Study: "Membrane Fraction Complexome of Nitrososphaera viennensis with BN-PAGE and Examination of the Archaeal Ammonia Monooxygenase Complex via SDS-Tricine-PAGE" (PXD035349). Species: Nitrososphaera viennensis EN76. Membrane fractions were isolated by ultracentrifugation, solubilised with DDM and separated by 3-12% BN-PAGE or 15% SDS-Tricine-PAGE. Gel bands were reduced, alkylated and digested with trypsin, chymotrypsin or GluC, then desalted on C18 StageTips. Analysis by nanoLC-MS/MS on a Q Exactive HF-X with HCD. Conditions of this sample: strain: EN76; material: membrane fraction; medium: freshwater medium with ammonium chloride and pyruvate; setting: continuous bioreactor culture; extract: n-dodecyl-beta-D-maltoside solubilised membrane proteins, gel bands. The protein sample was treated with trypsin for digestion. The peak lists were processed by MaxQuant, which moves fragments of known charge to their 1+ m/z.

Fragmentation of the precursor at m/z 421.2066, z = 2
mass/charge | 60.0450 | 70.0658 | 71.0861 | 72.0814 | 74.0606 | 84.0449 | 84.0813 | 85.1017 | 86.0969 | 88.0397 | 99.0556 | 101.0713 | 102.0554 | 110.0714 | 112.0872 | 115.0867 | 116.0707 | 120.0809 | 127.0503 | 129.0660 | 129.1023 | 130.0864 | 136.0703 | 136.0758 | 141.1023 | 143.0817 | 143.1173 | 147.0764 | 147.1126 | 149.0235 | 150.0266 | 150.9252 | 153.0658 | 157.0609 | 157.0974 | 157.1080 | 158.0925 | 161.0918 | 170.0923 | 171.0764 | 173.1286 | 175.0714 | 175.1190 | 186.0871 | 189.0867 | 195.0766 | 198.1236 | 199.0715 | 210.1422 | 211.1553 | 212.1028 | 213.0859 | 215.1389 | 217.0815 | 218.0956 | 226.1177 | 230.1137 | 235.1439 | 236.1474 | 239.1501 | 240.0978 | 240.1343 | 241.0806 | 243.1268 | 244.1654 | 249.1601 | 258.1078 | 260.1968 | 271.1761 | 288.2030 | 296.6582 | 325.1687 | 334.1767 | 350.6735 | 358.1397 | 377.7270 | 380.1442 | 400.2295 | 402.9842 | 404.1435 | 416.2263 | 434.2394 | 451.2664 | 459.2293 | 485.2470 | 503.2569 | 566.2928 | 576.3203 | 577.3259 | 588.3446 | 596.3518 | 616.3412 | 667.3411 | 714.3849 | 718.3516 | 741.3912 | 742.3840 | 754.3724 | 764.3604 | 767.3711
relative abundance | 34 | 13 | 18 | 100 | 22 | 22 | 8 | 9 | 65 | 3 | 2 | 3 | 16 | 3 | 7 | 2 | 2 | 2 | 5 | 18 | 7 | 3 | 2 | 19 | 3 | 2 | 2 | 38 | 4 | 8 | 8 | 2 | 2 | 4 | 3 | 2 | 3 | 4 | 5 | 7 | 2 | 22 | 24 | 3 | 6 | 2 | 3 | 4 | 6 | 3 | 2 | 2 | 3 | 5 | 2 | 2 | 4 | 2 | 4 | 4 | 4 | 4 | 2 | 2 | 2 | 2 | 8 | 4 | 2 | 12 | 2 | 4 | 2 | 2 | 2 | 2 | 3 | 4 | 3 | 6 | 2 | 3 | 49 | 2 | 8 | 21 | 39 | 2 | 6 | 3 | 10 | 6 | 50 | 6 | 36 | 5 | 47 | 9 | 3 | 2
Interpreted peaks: 86.0969 imm L/I | 667.3411 y5 | 451.2664 y3 | 566.2928 y4 | 147.0764 a2 | 60.0450 a1 | 175.1190 y1 | 74.0606 imm T | 175.0714 b2 | 136.0758 imm Y | 288.2030 y2 | 754.3724 y6 | 258.1078 b3-H2O | 171.0764 int ST-H2O | 112.0872 imm R-NH3 | 189.0867 int ST | 217.0815 int TD | 161.0918 int ST-CO | 325.1687 y5-H2O(2+) | 157.0609 b2-H2O | 199.0715 int TD-H2O | 88.0397 imm D | 434.2394 y3-NH3 | 380.1442 int TDY | 158.0925 y1-NH3 | 271.1761 y2-NH3 | 334.1767 y5(2+) | 157.1080 y1-H2O
Interpretation: SSTDYIR (99%)
Mods: none; Theoretical neutral mass: 840.3977 Da; Mass error: +1.1 ppm; Cleavages seen: 6 of 6; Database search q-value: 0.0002; Protein: Putative subtilase family protein (NVIE_029250, A0A060HNZ2); Organism: Nitrososphaera viennensis; Neutral mass: 840.399 Da; Residues the ladder does not order: none